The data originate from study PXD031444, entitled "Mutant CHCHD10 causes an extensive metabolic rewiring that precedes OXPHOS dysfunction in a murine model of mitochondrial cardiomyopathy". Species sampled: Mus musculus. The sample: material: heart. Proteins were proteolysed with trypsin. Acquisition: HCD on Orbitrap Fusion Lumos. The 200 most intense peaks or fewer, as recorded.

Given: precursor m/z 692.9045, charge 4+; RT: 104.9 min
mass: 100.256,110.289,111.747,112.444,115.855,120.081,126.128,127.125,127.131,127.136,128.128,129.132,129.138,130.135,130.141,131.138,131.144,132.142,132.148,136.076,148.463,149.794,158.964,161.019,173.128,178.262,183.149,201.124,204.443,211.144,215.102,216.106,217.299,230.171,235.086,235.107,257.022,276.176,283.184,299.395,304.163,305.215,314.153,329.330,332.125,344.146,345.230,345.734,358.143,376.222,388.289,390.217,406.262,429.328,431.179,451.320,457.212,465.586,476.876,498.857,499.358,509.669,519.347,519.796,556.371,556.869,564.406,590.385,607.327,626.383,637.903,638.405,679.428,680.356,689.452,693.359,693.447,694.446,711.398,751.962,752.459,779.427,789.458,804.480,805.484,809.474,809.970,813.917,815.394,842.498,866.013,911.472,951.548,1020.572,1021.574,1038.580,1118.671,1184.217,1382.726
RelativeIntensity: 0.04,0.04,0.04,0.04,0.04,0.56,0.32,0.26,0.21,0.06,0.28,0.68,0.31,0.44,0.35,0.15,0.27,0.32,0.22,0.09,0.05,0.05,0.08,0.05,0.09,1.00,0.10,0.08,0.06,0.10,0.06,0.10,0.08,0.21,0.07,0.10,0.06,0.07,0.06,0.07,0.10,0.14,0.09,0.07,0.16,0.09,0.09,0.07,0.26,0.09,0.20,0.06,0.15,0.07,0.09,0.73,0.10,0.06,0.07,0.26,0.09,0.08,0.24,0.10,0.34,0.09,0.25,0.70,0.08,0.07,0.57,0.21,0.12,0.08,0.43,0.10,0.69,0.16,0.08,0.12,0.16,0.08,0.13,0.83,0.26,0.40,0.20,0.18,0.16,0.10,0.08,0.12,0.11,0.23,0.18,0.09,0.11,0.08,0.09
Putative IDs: {"(+304.21)-TIAVDFSLDDIYDK(+304.21)IK(+304.21)": "confident, 99%"}
Molecular formula: C109[13C]21H209N21[15N]6O37; Calculated monoisotopic mass: 2767.5829 Da; Explained intensity: 65%; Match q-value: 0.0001; Species: Mus musculus; Precursor neutral mass: 2767.589 Da; Order taken from the database: D10-I11
Peak identities: 120.081: F immonium | 126.128: tag reporter | 127.125: tag reporter | 127.131: tag reporter | 127.136: tag reporter | 128.128: tag reporter | 129.132: tag reporter | 129.138: tag reporter | 130.135: tag reporter | 130.141: tag reporter | 131.138: tag reporter | 131.144: tag reporter | 132.142: tag reporter | 132.148: tag reporter | 136.076: Y immonium | 173.128: internal SL-CO | 201.124: internal SL | 215.102: internal VD | 235.107: internal FS | 305.215: tag ion | 344.146: internal LDD | 406.262: b1 | 431.179: internal SLDD | 451.320: y1 | 498.857: y3(2+) | 499.358: y3(2+) iso1 | 519.347: b2 | 556.371: y4(2+) | 556.869: y4(2+) iso1 | 564.406: y2 | 590.385: b3 | 637.903: y5(2+) | 638.405: y5(2+) iso1 | 689.452: b4 | 711.398: internal YDK(+304.21) | 751.962: y7(2+) | 752.459: y7(2+) iso1 | 804.480: b5 | 805.484: b5 iso1 | 809.474: y8(2+) | 809.970: y8(2+) iso1 | 866.013: y9(2+) | 951.548: b6 | 1020.572: b7-H2O | 1021.574: b7-H2O iso1 | 1038.580: b7